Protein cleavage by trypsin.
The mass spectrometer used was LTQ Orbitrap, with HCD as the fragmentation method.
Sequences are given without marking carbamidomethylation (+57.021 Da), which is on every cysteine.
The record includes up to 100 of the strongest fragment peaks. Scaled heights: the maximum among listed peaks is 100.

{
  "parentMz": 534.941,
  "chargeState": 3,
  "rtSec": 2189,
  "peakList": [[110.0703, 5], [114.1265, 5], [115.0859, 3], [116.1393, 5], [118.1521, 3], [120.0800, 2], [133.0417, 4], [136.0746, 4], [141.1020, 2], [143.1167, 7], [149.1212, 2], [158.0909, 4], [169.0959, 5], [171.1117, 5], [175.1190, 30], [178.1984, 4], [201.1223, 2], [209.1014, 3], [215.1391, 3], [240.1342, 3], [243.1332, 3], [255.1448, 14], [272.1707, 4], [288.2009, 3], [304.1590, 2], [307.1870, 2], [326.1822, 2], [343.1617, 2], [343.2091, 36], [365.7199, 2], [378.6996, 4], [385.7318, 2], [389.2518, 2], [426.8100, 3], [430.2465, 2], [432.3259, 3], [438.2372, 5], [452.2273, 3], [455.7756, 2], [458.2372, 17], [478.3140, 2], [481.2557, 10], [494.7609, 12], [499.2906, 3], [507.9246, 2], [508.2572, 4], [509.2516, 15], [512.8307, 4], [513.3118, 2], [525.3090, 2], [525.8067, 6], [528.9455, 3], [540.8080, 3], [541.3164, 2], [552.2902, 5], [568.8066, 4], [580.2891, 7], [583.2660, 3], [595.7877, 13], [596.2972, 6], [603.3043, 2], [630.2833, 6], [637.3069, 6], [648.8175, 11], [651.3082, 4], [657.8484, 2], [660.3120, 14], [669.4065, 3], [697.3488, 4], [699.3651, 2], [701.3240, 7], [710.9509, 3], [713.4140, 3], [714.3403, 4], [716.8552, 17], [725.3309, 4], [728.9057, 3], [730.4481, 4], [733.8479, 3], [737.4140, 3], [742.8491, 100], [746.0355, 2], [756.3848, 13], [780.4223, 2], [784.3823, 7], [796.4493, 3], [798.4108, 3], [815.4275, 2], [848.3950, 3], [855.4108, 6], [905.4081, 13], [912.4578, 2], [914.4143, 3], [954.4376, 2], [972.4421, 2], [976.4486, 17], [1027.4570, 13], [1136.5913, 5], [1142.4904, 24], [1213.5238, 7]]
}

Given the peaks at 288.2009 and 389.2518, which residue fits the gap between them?
A residue mass of 101.0477, that of threonine (T), matches the observed gap of 101.0509.

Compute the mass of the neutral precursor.
That works out to 1601.801 Da: (m/z − 1.00728) × 3.

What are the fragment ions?
175.1190,y1+ +R
288.2009,y2+ +L
389.2518,y3+ +T
365.7199,y6++ +QGR
430.2465,y7++ +E
494.7609,y8++ +E
595.7877,y10++ +SD
660.3120,y11++ +E
716.8552,y12++ +I
171.1117,b2+ +AV
158.0909,y1-NH3+
713.4140,y6-NH3+
651.3082,y11-H2O++
143.1167,a2+
528.9455,precursor-H2O+++

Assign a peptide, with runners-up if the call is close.
AVIESDEEQGRTLR
Posterior probability: 99%

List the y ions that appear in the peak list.
y1, y2, y3, y6, y7, y8, y10, y11 and y12.